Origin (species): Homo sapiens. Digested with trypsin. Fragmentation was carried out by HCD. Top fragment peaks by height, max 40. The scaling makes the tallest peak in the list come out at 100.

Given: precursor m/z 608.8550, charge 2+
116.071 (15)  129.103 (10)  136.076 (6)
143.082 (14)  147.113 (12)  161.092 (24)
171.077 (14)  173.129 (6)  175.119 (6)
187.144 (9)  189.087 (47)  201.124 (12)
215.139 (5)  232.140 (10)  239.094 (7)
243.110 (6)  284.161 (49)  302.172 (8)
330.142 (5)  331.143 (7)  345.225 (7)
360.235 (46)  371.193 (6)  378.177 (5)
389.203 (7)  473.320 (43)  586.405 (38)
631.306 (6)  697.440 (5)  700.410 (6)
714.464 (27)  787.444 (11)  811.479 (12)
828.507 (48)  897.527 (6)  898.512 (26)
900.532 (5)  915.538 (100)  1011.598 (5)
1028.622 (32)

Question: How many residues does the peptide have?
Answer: 11 residues long.

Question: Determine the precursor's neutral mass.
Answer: The calculation (m/z − 1.00728) × 2 returns 1215.695 Da.

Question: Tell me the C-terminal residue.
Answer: Lysine, i.e. K.

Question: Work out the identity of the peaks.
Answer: 129.103: y1-H2O, 147.113: y1, 161.092: a2, 171.077: b2-H2O, 173.129: int(LS-CO), 187.144: int(TL-CO), 189.087: b2, 201.124: int(LS), 215.139: int(TL), 243.110: int(NQ), 284.161: b3-H2O, 302.172: b3, 330.142: int(SNQ), 360.235: y3, 371.193: b4-H2O, 389.203: b4, 473.320: y4, 586.405: y5, 631.306: b6, 697.440: y6-NH3, 714.464: y6, 811.479: y7-NH3, 828.507: y7, 897.527: y8-H2O, 898.512: y8-NH3, 915.538: y8, 1011.598: y9-NH3, 1028.622: y9

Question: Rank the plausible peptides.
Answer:
1) STLSNQLLGRK [very high, 99%]

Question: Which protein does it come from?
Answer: GTPase Era, mitochondrial (ERAL1, O75616), residues 127 to 137.

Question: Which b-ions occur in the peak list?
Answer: b2, b3, b4 and b6.